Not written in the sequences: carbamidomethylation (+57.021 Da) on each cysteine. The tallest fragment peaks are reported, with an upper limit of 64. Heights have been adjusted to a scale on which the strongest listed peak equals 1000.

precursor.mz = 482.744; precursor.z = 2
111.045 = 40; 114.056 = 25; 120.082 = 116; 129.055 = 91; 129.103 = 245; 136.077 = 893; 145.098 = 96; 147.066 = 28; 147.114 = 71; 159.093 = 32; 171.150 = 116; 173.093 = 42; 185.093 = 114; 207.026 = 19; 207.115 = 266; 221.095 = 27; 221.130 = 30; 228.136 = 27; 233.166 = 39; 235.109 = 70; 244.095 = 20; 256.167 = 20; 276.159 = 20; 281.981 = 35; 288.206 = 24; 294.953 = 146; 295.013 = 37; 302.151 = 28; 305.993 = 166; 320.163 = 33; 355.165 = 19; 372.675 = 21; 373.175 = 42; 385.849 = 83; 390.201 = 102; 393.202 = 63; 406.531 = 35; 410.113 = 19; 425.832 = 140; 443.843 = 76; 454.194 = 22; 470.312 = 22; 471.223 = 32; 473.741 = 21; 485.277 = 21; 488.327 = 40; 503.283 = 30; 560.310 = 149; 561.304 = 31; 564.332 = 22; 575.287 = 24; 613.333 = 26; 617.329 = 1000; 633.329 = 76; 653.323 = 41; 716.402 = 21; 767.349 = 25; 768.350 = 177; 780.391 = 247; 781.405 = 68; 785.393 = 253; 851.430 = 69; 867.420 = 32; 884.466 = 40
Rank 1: [Acetyl]-AAYGGLNEK
Reliability: 0.99
Alternatives: none in contention
Chemical formula: C42H65N11O15 | Explained intensity: 59% | From protein: Protein Tob1 (TOB1, P50616) | Observed mass: 963.473 Da | Order not fixed by the main ion series: none
Peaks accounted for: 617.329 = y(6); 136.077 = immonium Y; 207.115 = AY-CO internal; 780.391 = y(7); 129.103 = y(1)-H2O; 560.310 = y(5); 185.093 = b(2); 390.201 = y(3); 147.114 = y(1); 235.109 = AY internal; 851.430 = y(8); 373.175 = y(3)-NH3; 320.163 = a(3); 503.283 = y(4); 228.136 = LN internal; 221.095 = YG internal; 114.056 = b(1); 575.287 = b(6); 473.741 = p-H2O^2+; 485.277 = y(4)-H2O; 244.095 = NE internal; 276.159 = y(2)

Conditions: The sample comes from Homo sapiens. Fragmentation method: HCD.